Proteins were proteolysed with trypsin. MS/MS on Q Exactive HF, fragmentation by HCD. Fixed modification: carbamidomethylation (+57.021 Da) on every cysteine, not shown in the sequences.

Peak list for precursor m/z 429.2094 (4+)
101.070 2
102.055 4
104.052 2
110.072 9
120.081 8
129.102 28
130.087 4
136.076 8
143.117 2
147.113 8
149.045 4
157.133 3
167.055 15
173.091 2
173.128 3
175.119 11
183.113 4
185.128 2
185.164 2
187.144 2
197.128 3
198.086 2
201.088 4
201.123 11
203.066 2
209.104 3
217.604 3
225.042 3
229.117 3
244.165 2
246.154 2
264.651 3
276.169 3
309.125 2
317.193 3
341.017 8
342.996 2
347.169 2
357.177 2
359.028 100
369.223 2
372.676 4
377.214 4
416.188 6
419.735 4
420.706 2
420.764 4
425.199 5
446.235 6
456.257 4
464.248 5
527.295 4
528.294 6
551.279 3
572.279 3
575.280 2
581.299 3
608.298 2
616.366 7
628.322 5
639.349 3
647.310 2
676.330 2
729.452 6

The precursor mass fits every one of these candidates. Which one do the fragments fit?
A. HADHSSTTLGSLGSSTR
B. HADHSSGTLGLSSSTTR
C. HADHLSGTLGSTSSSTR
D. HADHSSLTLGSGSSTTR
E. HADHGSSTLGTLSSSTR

D - HADHSSLTLGSGSSTTR.

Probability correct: 99%
Fragment assignments: 175.119 = y1, 276.169 = y2, 377.214 = y3, 464.248 = y4, 551.279 = y5, 608.298 = y6, 209.104 = b2, 425.199 = b8^2, 446.235 = y4-H2O, 309.125 = b6-H2O^2, 416.188 = b8-H2O^2, 110.072 = immonium H